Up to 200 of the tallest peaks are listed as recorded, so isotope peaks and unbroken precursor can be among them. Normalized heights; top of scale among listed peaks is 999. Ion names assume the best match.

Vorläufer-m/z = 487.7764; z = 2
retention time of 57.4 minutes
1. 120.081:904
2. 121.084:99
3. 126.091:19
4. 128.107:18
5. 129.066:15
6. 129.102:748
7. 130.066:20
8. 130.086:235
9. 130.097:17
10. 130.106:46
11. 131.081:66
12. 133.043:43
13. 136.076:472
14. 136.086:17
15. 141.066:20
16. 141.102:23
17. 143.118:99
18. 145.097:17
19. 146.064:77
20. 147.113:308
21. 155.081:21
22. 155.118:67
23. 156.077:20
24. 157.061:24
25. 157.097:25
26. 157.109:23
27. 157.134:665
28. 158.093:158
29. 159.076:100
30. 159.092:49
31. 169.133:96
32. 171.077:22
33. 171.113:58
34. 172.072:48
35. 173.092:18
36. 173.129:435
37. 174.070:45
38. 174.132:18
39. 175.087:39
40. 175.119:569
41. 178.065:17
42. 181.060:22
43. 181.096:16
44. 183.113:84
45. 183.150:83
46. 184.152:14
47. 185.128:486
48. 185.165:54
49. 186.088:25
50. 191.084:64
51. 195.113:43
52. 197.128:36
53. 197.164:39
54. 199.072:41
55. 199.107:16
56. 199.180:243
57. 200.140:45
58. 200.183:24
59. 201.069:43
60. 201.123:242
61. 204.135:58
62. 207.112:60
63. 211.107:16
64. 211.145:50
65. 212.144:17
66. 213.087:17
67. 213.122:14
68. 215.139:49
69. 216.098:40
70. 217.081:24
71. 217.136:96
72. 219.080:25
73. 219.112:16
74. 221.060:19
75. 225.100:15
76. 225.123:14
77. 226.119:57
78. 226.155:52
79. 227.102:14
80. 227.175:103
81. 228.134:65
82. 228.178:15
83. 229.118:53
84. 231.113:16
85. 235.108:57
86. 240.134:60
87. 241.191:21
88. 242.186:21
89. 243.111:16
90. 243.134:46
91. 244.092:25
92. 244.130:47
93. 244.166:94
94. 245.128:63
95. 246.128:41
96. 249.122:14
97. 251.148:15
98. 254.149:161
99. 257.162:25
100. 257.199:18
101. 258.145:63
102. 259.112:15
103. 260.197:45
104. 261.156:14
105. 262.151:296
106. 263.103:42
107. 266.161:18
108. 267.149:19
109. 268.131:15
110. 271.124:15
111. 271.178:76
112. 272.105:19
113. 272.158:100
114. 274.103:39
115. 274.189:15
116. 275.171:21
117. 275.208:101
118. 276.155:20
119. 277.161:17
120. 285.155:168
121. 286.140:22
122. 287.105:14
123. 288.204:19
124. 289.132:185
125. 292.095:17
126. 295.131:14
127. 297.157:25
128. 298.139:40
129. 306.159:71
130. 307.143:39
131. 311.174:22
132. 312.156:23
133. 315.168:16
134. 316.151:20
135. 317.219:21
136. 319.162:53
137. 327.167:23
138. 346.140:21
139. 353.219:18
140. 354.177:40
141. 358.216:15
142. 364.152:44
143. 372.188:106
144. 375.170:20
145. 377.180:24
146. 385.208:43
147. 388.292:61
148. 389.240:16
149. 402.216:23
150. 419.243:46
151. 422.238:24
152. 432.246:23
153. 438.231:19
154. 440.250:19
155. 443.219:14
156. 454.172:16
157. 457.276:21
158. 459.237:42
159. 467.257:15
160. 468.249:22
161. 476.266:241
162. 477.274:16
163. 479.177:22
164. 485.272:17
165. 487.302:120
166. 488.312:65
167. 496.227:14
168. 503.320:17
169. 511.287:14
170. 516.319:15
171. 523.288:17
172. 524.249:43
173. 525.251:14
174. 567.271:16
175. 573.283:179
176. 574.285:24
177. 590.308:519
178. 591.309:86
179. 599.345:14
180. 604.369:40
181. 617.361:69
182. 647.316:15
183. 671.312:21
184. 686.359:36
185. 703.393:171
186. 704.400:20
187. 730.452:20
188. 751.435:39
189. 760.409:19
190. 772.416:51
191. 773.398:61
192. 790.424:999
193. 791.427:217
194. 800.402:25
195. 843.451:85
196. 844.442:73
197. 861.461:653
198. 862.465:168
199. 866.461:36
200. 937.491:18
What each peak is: 175.119 is y1 | 306.159 is y2 | 419.243 is y3 | 476.266 is y4 | 590.308 is y5 | 703.393 is y6 | 790.424 is y7 | 861.461 is y8 | 185.128 is b2 | 272.158 is b3 | 157.109 is y1-H2O | 158.093 is y1-NH3 | 289.132 is y2-NH3 | 402.216 is y3-NH3 | 459.237 is y4-NH3 | 573.283 is y5-NH3 | 686.359 is y6-NH3 | 772.416 is y7-H2O | 773.398 is y7-NH3 | 843.451 is y8-H2O | 844.442 is y8-NH3 | 254.149 is b3-H2O | 157.134 is a2 | 244.166 is a3 | 131.081 is internal AS-CO | 141.066 is internal AS-H2O | 143.118 is internal GL-CO | 159.076 is internal AS | 171.113 is internal GL | 172.072 is internal NG | 173.129 is internal SL-CO | 183.113 is internal SL-H2O | 200.140 is internal LN-CO | 201.123 is internal SL | 228.134 is internal LN | 285.155 is internal LNG | 297.157 is internal SLN-H2O | 315.168 is internal SLN | 372.188 is internal SLNG | 174.132 is internal SL-CO isotope | 574.285 is y5-NH3 isotope | 591.309 is y5 isotope | 704.400 is y6 isotope | 791.427 is y7 isotope | 862.465 is y8 isotope
Sequence: IASLNGLMR
P(correct): 99%
Elemental formula: C41H75N13O12S
Theoretical neutral mass: 973.5379 Da
Share of listed intensity explained: 50%
Bond coverage: 8 of 8
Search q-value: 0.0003
Taxon: Treponema denticola
Measured neutral mass: 973.538 Da
Order not shown by the fragments: none

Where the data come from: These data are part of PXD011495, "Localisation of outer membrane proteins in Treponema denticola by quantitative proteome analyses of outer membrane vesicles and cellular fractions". In terms of species, the sample is from Treponema denticola ATCC 35405. Sample details: strain: ATCC 35405. The proteins were cleaved with trypsin. Mass spectrometer used: Q Exactive.